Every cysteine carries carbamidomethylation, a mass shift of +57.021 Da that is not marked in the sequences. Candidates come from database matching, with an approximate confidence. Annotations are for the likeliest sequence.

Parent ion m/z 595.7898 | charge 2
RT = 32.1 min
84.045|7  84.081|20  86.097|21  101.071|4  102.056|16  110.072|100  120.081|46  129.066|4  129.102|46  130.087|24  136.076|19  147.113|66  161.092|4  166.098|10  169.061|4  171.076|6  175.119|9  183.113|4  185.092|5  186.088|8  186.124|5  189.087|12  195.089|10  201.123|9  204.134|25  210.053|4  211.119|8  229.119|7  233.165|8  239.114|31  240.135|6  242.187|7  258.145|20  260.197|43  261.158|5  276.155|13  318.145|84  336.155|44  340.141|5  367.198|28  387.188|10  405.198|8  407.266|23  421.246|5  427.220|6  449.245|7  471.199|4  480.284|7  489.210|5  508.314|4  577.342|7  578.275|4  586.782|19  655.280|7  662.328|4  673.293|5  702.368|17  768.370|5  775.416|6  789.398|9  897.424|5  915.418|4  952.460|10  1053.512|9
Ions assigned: y1 (147.11), y2 (276.16), y3 (405.20), y6 (702.37), y7 (789.40), y8 (952.46), y9 (1053.51), b2 (239.11), b4 (489.21), b6 (673.29), b8 (915.42), y1-H2O (129.10), y1-NH3 (130.09), y2-H2O (258.15), y3-H2O (387.19), b4-H2O (471.20), b6-H2O (655.28), b7-H2O (768.37), a2 (211.12), p-H2O++ (586.78), internal-SI-H2O (183.11), internal-SP (185.09), internal-SI (201.12), internal-PSIE (427.22), imm. E-H2O (84.05), imm. K-NH3 (84.08), imm. L/I (86.10), imm. E (102.06), imm. H (110.07), imm. Y (136.08)
Top hit: HTYSPSIEEK - 0.99
PTMs: none; Precursor mass error: +3.0 ppm; Share of listed intensity explained: 54%; Source protein: US6 (CELE_F46C8.3, Q9GYP5); Protein positions: 117-126; Species: Caenorhabditis elegans

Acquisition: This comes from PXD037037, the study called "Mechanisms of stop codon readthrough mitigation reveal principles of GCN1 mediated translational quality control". Organisms in this study: Caenorhabditis elegans and Homo sapiens. Proteins were digested with trypsin. MS instrument: Q Exactive HF | fragmentation: HCD.